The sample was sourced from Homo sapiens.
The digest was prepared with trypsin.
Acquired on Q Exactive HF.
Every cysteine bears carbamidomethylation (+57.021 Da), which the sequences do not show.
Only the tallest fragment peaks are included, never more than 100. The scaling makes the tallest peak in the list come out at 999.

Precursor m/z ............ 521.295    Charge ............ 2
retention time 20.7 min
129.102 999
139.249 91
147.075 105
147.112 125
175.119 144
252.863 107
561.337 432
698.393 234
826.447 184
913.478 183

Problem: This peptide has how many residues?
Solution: Residues: 9.

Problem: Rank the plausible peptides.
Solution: KSQHSVLSR
Certainty: very strong, 99%

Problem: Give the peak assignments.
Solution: y1 at 175.119 | y5 at 561.337 | y6 at 698.393 | y7 at 826.447 | y8 at 913.478

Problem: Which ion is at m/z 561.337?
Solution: For m/z 561.337, the assignment is y5: the last 5 residues (SVLSR), charge 1+.

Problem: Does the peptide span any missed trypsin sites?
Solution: missed=1; after K1.

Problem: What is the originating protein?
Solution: Syntaxin-3 (STX3, Q13277), residues 117 to 125.

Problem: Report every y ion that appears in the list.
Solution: y1, y5, y6, y7 and y8.